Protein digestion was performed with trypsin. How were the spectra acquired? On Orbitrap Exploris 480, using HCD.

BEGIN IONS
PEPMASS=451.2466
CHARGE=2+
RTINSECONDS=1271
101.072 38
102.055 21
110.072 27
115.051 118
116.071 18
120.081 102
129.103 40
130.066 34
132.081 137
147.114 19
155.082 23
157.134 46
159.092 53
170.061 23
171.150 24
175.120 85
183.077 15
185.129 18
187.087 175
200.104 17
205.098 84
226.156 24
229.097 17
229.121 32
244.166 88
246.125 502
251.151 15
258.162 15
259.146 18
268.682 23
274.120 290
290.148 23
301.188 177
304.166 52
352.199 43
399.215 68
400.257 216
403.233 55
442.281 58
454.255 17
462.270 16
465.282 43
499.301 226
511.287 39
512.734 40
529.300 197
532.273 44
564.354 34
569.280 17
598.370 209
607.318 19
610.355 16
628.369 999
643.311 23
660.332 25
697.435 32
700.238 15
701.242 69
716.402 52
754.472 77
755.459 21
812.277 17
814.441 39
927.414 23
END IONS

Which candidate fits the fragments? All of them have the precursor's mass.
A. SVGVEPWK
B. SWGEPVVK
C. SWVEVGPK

Select C (SWVEVGPK). Count the b and y ions that match: 2 for A, 4 for B and 8 for C.

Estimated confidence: 99%
Peak identities:
ion	m/z
y1	147.114
y2	244.166
y3	301.188
y4	400.257
y5	529.300
y6	628.369
y7	814.441
b2	274.120
y1-H2O	129.103
y2-H2O	226.156
y5-H2O	511.287
y6-H2O	610.355
y7-NH3 2+	399.215
a2	246.125
int(GP)	155.082
int(VE)	229.121
imm. E	102.055
imm. W	159.092
Apparently also in the isolation window: FGVVGPVAR (2+), giving y1 175.120, b2 205.098, b3 304.166, b4 403.233, y4 442.281, y5 499.301, y6 598.370, y7 697.435